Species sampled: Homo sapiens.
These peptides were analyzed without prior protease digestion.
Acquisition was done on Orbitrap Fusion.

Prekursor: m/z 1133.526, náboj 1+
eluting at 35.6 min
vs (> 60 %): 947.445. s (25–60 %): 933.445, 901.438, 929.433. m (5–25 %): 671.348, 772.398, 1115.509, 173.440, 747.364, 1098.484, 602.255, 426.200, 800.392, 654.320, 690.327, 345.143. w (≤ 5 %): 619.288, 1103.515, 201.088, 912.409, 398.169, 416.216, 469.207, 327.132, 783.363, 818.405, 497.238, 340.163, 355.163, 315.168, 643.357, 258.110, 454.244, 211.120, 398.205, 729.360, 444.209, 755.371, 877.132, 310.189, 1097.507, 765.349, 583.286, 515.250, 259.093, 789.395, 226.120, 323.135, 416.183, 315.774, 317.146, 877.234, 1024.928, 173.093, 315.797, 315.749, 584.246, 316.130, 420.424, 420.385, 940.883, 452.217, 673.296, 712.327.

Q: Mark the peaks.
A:
933.445  y8
901.438  a9
929.433  b9
671.348  b7
772.398  a8
1115.509  prec-18
426.200  b5-18
800.392  b8
654.320  b7-17
690.327  y5
345.143  b4
619.288  y4
201.088  b2
912.409  b9-17
416.216  a5
783.363  b8-17
497.238  b6-18
315.168  int(GSVA)
643.357  a7
258.110  b3
444.209  b5
515.250  b6
789.395  y6
317.146  a4
173.093  a2
316.130  y2-18
673.296  y5-17

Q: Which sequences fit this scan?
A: AEGSVAREEW
Probability: 99%

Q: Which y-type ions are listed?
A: y4, y5, y6 and y8.

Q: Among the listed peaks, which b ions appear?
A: b2, b3, b4, b5, b6, b7, b8 and b9.

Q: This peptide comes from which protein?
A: N-alpha-acetyltransferase 20 (NAA20, P61599), residues 61 to 70.

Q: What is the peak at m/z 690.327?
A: m/z 690.327 corresponds to y5, i.e. the last 5 residues (AREEW), charge 1+.